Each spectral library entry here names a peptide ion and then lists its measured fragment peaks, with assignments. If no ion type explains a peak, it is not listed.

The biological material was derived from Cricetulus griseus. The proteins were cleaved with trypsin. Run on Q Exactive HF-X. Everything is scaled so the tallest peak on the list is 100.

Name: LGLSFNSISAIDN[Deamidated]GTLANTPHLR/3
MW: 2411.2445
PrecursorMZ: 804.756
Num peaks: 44
171.113 17 b2
173.129 11 internal LS-CO
175.119 24 y1
185.129 10 internal AI
201.124 34 internal LS
202.082 8 internal NS
229.118 16 internal ID
240.133 8 internal GLS-H2O
258.144 8 internal GLS
284.197 11 b3
288.203 12 y2
344.144 6 internal IDN[Deamidated]
353.220 12 b4-H2O
371.230 10 b4
389.132 7 internal DN[Deamidated]GT
404.725 8 y7++
522.318 66 y4
623.367 28 y5
701.357 7 b7-H2O
702.342 12 b7-NH3
719.379 7 b7
737.406 72 y6
747.388 10 y14++
782.390 11 y15-NH3++
790.905 9 y15++
791.417 19 y7-NH3
808.443 100 y7
832.455 11 b8
901.468 7 b9-H2O
921.531 50 y8
972.503 8 b10-H2O
990.533 11 b10
1012.509 8 y19-H2O++
1022.561 13 y9
1061.578 9 y10-H2O
1079.593 21 y10
1194.625 21 y11
1218.621 19 b12
1291.628 12 y12-H2O
1309.648 54 y12
1422.724 20 y13
1473.737 8 b15-H2O
1493.770 12 y14
1580.788 22 y15
Match confidence: 0.99

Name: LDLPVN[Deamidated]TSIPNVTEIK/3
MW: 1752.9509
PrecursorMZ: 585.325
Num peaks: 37
129.102 11 y1-H2O
130.086 5 y1-NH3
147.113 10 y1
201.124 8 a2
229.118 16 b2
260.197 16 y2
311.172 11 internal PNV
312.154 28 internal PVN[Deamidated]
330.166 3 internal VTE
342.201 5 b3
344.181 3 internal TEI
371.229 4 y3-H2O
389.239 3 y3
392.216 3 y7-NH3++
400.729 38 y7++
412.218 6 internal SIPN
413.202 11 internal PVN[Deamidated]T
425.242 6 internal DLPV
439.253 4 b4
490.288 15 y4
500.236 6 internal PVN[Deamidated]TS
538.323 4 b5
541.263 20 internal PNVTE
589.357 11 y5
653.350 3 b6
654.349 9 internal PNVTEI
686.368 3 y6-NH3
703.400 19 y6
736.383 3 b7-H2O
754.400 3 b7
783.425 3 y7-NH3
800.452 100 y7
823.422 12 b8-H2O
841.432 8 b8
913.535 3 y8
1000.574 3 y9
1216.646 3 y11
Match confidence: 0.99

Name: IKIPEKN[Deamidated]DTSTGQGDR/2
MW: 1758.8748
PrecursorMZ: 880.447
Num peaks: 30
175.119 10 y1
227.104 7 internal PE
242.186 46 b2
337.259 11 b3-H2O
338.246 2 b3-NH3
355.198 8 internal PEK
355.270 42 b3
470.225 2 internal PEKN[Deamidated]
532.242 3 y5
585.255 5 internal PEKN[Deamidated]D
590.264 10 y11++
633.296 4 y6
654.787 3 y12++
694.313 7 y13-H2O++
703.312 97 y13++
720.334 5 y7
759.854 39 y14++
821.376 21 y8
871.437 5 precursor-H2O++
871.938 7 precursor-NH3++
936.406 13 y9
939.516 3 b8
1051.432 20 y10
1179.521 10 y11
1308.573 7 y12
1387.630 5 y13-H2O
1388.610 4 y13-NH3
1405.616 100 y13
1518.727 6 y14
1585.780 2 b15
Match confidence: 0.99

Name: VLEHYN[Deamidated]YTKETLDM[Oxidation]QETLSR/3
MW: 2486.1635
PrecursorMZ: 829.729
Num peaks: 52
175.119 21 y1
185.165 43 a2
213.160 31 b2
262.152 16 y2
375.235 10 y3
451.266 13 a4
476.282 30 y4
479.262 23 b4
605.327 30 y5
624.305 51 b5-H2O
630.798 13 b10-H2O++
639.799 17 b10++
640.304 20 b10++ M+1
642.315 100 b5
690.332 30 b11++
716.000 42 y17+++
733.379 44 y6
757.346 24 b6
796.702 13 y19+++
804.376 19 b13++
808.396 53 precursor-CH4SO+++
816.417 41 y7-CH4SO
823.720 12 precursor-H2O+++
865.917 8 y14++
880.422 45 y7
920.425 25 b7
923.434 34 y15++
931.451 52 y8-CH4SO
972.956 18 y16-CH4SO++
977.445 9 y8-H2O
978.451 10 y8-H2O M+1
995.449 58 y8
1003.454 25 b8-H2O
1004.964 43 y16++
1006.453 10 b16++
1021.459 22 b8
1041.492 13 y17-CH4SO++
1044.526 21 y9-CH4SO
1048.460 9 b17-NH3++
1056.983 8 b17++
1073.494 26 y17++
1106.013 15 y18-CH4SO++
1108.523 23 y9
1129.016 8 y18-H2O++
1129.503 15 y18-NH3++
1138.009 15 y18++
1145.573 25 y10-CH4SO
1149.542 9 b9
1150.547 9 b9 M+1
1209.583 27 y10
1274.618 20 y11-CH4SO
1338.619 24 y11
Match confidence: 0.99